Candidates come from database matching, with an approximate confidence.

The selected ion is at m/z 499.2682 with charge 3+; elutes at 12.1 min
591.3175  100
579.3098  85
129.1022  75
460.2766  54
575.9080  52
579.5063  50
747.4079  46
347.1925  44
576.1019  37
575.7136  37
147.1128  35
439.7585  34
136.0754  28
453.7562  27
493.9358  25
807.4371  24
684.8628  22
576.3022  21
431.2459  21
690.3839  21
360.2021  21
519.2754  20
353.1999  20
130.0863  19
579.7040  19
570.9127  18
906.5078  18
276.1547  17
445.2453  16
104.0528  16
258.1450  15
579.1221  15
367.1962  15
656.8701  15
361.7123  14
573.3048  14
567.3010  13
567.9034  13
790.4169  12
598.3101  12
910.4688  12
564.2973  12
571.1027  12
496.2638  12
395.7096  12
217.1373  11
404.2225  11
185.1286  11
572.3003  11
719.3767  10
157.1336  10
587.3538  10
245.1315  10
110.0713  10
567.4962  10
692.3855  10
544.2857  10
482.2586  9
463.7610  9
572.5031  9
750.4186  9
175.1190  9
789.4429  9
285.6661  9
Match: EILYMIGLLC(pam)EK (long shot, 25%); FLNDRLANYLEK (long shot, 20%); anything else (toss-up, 55%)
The fragments do not clearly separate these candidates.
Neutral mass: 1494.783 Da
Identified fragments (first sequence):
104.0528  imm(M)
129.1022  y1-H2O
130.0863  y1-NH3
136.0754  imm(Y)
147.1128  y1
258.1450  y2-H2O
276.1547  y2
367.1962  y6++
519.2754  b4

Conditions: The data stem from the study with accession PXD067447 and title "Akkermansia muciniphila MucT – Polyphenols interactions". Organism(s): Akkermansia muciniphila ATCC BAA-835. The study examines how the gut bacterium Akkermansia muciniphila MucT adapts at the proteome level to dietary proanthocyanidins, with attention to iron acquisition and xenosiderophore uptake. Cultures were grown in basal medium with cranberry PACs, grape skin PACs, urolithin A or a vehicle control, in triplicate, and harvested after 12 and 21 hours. Digestion: trypsin. Fragmentation by HCD; spectra measured on Orbitrap Exploris 480.